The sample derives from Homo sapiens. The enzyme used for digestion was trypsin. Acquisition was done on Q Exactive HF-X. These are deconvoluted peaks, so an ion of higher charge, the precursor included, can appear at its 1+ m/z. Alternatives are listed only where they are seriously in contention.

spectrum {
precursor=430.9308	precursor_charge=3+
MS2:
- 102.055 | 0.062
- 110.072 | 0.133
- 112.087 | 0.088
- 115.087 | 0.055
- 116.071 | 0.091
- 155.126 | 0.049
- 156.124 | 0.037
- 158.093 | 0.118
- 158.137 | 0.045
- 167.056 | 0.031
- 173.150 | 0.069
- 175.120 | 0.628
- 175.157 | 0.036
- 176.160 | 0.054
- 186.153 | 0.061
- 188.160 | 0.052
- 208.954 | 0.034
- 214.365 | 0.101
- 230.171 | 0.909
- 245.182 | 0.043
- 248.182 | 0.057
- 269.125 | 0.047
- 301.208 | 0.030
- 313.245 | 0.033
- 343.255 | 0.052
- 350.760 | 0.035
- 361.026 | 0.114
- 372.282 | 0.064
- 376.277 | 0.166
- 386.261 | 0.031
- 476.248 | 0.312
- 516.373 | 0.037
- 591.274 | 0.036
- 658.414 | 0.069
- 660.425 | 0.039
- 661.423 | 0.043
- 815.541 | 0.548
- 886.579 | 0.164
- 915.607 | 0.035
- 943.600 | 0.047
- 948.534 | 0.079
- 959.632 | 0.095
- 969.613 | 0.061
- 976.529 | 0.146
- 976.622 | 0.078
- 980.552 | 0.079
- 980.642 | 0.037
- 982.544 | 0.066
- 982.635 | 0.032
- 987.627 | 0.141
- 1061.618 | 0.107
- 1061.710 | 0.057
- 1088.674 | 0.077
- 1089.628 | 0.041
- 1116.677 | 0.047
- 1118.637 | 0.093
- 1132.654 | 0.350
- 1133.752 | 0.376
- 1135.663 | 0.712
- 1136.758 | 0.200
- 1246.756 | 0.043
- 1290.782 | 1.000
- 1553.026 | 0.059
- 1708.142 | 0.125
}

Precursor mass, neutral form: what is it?
1289.771 Da, obtained as 3 × (m/z − 1.00728).

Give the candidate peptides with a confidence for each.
{"(+229.16)-LK(+229.16)DATER": "98%"}

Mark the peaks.
175.120 y1+ | 476.248 y4+ | 591.274 y5+ | 948.534 y6+ | 343.255 b1+ | 350.760 b2++ | 815.541 b3+ | 886.579 b4+ | 987.627 b5+ | 1116.677 b6+ | 158.093 y1-NH3+ | 969.613 b5-H2O+ | 959.632 a5+ | 1088.674 a6+ | 1290.782 precursor+ | 102.055 Imm-E | 112.087 Imm-R-NH3 | 230.171 cleaved tag